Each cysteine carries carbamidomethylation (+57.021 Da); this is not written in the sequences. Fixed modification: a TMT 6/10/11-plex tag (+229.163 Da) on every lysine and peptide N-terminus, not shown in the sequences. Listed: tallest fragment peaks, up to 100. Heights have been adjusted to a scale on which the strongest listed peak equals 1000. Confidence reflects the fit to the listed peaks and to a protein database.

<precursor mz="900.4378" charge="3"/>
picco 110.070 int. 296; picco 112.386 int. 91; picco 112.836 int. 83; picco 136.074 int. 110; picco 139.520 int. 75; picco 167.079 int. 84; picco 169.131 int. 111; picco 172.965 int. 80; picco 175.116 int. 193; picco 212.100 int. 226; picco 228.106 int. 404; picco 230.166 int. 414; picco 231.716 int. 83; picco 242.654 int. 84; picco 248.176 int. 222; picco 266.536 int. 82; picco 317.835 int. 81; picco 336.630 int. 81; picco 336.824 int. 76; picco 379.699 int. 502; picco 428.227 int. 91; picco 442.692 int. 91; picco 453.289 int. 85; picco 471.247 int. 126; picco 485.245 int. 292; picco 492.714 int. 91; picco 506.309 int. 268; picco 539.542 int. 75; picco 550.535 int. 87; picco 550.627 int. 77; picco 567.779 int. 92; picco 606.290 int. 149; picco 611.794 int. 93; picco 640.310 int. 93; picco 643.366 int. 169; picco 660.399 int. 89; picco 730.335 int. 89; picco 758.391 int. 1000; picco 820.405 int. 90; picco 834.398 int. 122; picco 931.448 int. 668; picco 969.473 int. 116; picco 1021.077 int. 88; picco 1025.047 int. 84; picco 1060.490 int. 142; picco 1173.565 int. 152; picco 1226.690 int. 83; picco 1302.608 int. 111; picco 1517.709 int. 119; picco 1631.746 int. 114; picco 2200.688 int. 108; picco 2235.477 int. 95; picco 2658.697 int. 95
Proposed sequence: LYHDPNVNGGTELEPVEGNPYR
Reliability: 0.99
Modifications: only the fixed ones
Precursor error: -10.2 ppm
Backbone bonds with an ion: 14 of 21
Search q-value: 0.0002
Observed mass: 2698.292 Da
Residues whose order the peaks leave open: L1-Y2, G9-T11, V16-E17, G18-Y21
Labelled peaks: immonium H 110.070; immonium Y 136.074; y1 175.116; int. PN 212.100; intact tag 230.166; b4²⁺ 379.699; b5²⁺ 428.227; b6²⁺ 485.245; b2 506.309; y5 606.290; b9-NH3²⁺ 611.794; b10-NH3²⁺ 640.310; b3 643.366; b4 758.391; b13²⁺ 820.405; y7 834.398; y8 931.448; y9 1060.490; y10 1173.565; y11 1302.608; y14 1517.709; y15 1631.746

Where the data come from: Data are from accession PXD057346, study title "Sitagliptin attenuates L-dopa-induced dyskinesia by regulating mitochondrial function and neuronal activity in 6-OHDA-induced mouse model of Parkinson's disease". The sample originates from Mus musculus. Sample conditions: run type: fraction series; material: striatum; mixed conditions: vehicle + L-dopa and sitagliptin + L-dopa; fraction: fraction 05. The peptides result from digestion with trypsin. Fragmentation by HCD; spectra measured on Orbitrap Exploris 240.